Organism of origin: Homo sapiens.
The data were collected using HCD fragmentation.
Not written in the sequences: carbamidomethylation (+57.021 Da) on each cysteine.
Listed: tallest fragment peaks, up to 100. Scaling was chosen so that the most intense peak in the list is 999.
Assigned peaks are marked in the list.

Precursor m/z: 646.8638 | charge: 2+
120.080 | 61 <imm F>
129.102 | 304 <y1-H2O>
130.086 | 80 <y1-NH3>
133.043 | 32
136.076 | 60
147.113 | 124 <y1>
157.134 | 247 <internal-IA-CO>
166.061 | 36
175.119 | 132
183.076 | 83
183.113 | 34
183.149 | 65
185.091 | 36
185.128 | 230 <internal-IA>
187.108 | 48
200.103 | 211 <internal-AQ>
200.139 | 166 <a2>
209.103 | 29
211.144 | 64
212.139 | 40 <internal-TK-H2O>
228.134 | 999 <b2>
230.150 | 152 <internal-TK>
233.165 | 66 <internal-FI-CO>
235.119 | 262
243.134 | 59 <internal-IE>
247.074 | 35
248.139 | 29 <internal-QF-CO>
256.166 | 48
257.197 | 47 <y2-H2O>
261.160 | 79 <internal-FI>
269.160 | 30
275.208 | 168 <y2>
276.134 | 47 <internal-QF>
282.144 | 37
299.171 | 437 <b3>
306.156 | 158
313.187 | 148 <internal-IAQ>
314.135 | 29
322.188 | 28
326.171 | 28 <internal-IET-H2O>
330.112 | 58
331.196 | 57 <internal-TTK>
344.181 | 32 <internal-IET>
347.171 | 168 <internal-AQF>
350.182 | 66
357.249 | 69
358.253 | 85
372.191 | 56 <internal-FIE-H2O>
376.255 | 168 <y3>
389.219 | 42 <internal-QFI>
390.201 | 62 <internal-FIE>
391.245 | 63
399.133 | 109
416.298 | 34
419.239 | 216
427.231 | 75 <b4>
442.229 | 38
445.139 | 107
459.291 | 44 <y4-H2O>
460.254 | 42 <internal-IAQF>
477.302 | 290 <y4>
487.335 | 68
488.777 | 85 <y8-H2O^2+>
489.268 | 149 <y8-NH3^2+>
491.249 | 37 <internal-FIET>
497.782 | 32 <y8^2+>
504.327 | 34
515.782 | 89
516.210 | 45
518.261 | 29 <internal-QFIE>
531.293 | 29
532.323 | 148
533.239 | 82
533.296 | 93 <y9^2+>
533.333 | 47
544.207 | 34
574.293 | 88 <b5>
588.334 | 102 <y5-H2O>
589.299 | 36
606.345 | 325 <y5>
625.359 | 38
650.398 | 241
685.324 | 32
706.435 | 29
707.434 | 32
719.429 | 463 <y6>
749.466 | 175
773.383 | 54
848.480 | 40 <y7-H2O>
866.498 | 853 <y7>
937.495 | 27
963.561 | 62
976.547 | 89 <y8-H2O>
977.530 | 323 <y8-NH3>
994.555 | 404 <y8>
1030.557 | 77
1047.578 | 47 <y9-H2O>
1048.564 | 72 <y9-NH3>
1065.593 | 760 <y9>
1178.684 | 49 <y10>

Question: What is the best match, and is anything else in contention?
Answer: (carb)-AIAQFIETTKK (0.99)

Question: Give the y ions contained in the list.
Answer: y1, y2, y3, y4, y5, y6, y7, y8, y9 and y10.